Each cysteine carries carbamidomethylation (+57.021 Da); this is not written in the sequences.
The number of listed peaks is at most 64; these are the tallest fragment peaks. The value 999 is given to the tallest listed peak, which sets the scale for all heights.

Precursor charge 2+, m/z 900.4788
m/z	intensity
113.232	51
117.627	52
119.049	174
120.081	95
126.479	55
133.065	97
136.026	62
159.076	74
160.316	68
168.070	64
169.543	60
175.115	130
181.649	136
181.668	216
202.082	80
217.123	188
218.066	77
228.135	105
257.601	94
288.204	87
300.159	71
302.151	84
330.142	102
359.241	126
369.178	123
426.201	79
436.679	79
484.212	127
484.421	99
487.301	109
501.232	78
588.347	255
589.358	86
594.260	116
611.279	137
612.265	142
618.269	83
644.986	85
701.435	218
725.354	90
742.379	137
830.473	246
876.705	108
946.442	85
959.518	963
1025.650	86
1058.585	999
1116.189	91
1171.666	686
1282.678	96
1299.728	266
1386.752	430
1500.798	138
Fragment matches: 1058.59 -> y9; 959.52 -> y8; 1171.67 -> y10; 1386.75 -> y12; 1299.73 -> y11; 588.35 -> y5; 830.47 -> y7; 701.44 -> y6; 612.27 -> b6-NH3; 1500.80 -> y13; 611.28 -> b6-H2O; 742.38 -> b7; 484.21 -> b5-NH3; 359.24 -> y3; 487.30 -> y4; 228.14 -> internal-LN; 330.14 -> internal-NSQ; 725.35 -> b7-NH3; 288.20 -> y2; 202.08 -> internal-NS; 501.23 -> b5; 159.08 -> a2; 300.16 -> b3
Call: N(deam)ALNSQLVEELTQAIR, 95%
Modifications: deamidation on N1
Elemental formula: C76H130N22O28
Theoretical neutral mass: 1798.9425 Da
Precursor mass error: +0.3 ppm
Share of listed intensity explained: 66%
Organism: Mycobacterium tuberculosis

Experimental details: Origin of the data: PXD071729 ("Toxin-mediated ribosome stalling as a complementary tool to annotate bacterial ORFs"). Source organism: Mycobacterium tuberculosis H37Rv. Protease used: trypsin. Note that the instrument was Orbitrap Eclipse.